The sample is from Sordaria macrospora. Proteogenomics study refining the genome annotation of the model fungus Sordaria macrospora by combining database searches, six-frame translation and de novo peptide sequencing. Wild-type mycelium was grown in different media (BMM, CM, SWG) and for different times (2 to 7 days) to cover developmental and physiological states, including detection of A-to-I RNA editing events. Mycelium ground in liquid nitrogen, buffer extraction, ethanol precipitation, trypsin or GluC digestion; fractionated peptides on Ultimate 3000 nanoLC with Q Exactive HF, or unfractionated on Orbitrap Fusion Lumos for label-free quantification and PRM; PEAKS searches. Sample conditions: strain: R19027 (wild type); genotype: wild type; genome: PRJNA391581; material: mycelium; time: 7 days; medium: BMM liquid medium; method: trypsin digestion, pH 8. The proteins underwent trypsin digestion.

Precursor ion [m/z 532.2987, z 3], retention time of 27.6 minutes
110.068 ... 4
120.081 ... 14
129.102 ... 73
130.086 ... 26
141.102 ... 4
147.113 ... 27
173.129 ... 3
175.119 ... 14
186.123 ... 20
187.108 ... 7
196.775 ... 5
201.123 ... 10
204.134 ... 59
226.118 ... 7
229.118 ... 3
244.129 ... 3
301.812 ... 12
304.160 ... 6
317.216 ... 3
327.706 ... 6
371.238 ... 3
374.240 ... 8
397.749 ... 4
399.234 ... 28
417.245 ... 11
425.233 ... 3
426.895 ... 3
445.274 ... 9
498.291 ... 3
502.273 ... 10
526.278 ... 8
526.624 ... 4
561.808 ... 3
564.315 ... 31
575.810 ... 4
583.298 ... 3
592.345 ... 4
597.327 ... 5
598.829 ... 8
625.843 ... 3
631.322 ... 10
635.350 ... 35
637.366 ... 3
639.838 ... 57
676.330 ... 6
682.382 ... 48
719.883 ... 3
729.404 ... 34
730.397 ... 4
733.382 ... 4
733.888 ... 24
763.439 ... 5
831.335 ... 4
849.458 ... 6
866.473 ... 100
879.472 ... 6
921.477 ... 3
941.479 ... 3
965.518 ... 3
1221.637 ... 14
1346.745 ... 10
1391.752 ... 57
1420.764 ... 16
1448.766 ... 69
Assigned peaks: 147.113 (y1 +K) | 204.134 (y2 +G) | 317.216 (y3 +L) | 374.240 (y4 +G) | 445.274 (y5 +A) | 592.345 (y6 +F) | 729.404 (y7 +H) | 941.479 (y9 +PD) | 598.829 (y11²⁺ +VR) | 719.883 (y13²⁺ +LE) | 399.234 (b3 +RLE) | 327.706 (b5²⁺ +VR) | 866.473 (b7 +PD) | 502.273 (b8²⁺ +H) | 575.810 (b9²⁺ +F) | 1221.637 (b10 +A) | 639.838 (b11²⁺ +G) | 1391.752 (b12 +L) | 1448.766 (b13 +G) | 129.102 (y1-H2O) | 130.086 (y1-NH3) | 186.123 (y2-H2O) | 187.108 (y2-NH3) | 1420.764 (y13-H2O) | 849.458 (b7-NH3) | 425.233 (b7-NH3²⁺) | 631.322 (b11-NH3²⁺) | 371.238 (a3) | 526.624 (parent-NH3³⁺) | 201.123 (internal EV-CO) | 229.118 (internal EV) | 120.081 (imm(F))
Leading candidate: RLEVRPDHFAGLGK [99%]
Modified residues: none; Monoisotopic mass: 1593.8740 Da; Mass error: +0.2 ppm; Matched intensity: 71%; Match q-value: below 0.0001; From protein: YCII-related domain-containing protein (SMACR_05525, A0A8S8ZXJ2); Location: 92-105; Taxon: Sordaria macrospora; Neutral mass: 1593.874 Da; Order taken from the database: L2-E3, V4-R5, P6-D7
Probably mixed in: KDLDDEDKAFLER, 3+, precursor 531.93. Ions: 175.119 (y1) | 244.129 (b2) | 304.160 (y2) | 417.245 (y3) | 564.315 (y4) | 635.350 (y5) | 763.439 (y6) | 831.335 (b7)